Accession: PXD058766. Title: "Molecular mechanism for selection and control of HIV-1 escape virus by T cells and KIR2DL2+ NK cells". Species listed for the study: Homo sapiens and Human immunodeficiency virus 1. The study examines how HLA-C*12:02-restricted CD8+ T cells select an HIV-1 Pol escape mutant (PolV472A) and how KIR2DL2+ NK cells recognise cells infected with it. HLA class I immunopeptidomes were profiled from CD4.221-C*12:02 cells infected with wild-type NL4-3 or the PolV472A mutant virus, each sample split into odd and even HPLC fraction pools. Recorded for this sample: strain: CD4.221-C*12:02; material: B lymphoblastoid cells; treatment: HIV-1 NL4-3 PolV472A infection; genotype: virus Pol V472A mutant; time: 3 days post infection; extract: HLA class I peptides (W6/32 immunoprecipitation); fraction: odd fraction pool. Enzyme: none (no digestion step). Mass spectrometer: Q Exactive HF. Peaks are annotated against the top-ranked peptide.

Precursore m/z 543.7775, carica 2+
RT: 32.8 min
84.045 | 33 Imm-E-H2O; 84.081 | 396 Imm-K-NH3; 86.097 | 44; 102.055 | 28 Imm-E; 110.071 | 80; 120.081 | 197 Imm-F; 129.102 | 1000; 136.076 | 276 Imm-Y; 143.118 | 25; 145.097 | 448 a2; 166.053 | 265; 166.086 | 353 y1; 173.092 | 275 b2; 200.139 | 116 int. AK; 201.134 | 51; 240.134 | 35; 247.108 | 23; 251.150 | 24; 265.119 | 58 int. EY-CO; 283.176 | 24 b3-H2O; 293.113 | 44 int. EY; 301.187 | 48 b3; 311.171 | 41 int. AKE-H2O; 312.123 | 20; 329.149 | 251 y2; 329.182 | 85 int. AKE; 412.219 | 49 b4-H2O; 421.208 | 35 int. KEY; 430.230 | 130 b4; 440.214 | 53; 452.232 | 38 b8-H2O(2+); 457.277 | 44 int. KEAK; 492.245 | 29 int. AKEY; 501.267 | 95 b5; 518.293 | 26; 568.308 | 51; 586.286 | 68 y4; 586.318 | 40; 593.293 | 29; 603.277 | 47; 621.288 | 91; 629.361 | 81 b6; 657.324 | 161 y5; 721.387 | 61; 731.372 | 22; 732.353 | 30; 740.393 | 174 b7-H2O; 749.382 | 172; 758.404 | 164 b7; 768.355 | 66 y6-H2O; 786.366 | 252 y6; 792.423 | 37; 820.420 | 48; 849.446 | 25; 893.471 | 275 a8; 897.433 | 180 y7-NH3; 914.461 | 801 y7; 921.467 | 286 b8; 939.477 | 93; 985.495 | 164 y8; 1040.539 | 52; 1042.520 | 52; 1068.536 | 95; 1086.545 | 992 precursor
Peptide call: TAKEAKEYF
How sure: confident, 99%
Modified residues: none | Elemental formula: C50H75N11O16 | Monoisotopic mass: 1085.5393 Da | Explained intensity: 72% | Bond coverage: 8 of 8 | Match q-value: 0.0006 | Protein match: DNA topoisomerase 2-beta (TOP2B, Q02880) | Residues: 641-649 | Organism: Homo sapiens | Observed mass: 1085.540 Da | Order not shown by the fragments: none